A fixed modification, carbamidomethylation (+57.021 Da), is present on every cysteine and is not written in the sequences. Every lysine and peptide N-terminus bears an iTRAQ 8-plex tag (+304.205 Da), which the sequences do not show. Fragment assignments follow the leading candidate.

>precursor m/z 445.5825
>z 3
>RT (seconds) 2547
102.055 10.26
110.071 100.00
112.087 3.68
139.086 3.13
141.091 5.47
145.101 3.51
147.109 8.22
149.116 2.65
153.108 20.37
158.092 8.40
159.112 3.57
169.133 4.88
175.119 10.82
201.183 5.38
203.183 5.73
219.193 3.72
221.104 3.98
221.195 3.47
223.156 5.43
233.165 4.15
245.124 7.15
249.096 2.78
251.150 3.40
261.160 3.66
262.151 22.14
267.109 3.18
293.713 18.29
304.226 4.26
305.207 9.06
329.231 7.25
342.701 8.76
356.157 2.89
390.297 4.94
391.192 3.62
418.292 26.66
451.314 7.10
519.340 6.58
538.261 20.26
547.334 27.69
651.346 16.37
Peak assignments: {"y1": 175.119, "y2": 262.151, "y3": 391.192, "y4": 538.261, "y5": 651.346, "b1": 418.292, "b2": 547.334, "b3^2+": 342.701, "y1-17": 158.092, "y2-17": 245.124, "a1": 390.297, "a2": 519.340, "HL-28 internal": 223.156, "LF-28 internal": 233.165, "EH-18 internal": 249.096, "HL internal": 251.150, "LF internal": 261.160, "EH internal": 267.109, "imm. E": 102.055, "imm. H": 110.071, "imm. R-17": 112.087}
Top candidate: LEHLFESR (confident, 99%)
Formula: C53[13C]7H95N16[15N]O17
Mass error: -3.0 ppm
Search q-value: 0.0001
Precursor neutral mass: 1333.726 Da

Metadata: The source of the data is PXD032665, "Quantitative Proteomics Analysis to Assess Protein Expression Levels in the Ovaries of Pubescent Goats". Sample origin: Capra hircus. Sample details: strain: Anhui white goat; material: ovary; itraq mix: prepubertal and pubertal ovaries. The digest was prepared with trypsin. The spectra were recorded on Q Exactive HF.